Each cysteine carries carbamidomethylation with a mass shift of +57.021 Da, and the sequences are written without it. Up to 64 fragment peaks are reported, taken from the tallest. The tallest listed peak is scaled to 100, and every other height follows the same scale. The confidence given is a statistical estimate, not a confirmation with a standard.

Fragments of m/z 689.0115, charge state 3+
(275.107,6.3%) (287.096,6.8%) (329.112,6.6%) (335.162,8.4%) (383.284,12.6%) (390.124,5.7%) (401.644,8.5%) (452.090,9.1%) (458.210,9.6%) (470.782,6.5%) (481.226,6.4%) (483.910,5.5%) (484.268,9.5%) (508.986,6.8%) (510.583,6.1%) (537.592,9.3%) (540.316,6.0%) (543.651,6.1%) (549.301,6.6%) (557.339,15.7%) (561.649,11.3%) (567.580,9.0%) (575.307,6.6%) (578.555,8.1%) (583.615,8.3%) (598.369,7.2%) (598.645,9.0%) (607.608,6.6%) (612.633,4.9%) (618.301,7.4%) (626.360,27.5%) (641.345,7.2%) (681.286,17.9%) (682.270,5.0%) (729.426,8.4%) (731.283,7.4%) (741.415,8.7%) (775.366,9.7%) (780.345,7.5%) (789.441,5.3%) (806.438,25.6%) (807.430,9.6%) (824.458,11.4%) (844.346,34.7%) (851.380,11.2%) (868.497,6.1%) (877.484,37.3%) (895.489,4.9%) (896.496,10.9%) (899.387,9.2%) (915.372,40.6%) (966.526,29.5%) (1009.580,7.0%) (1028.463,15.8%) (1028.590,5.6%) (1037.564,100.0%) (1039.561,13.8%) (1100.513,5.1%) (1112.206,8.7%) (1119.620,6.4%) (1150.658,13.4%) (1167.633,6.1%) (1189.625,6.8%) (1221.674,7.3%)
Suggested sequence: RIINEPTAAALAYGM(ox)DQSK (0.99)
Elemental formula: C88H145N25O30S; Theoretical neutral mass: 2064.0310 Da; Precursor error: -8.9 ppm; Bonds covered: 9 of 18; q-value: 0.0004; Measured neutral mass: 2064.013 Da
Peak assignments:
  383.284 b3
  626.360 b5
  681.286 y6
  780.345 y7-CH4SO
  806.438 b7-H2O
  807.430 b7-NH3
  824.458 b7
  844.346 y7
  851.380 y8-CH4SO
  877.484 b8-H2O
  895.489 b8
  915.372 y8
  966.526 b9
  1028.463 y9
  1037.564 b10
  1150.658 b11
  1221.674 b12

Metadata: Digestion: trypsin. The mass spectrometer used for acquisition was timsTOF Pro.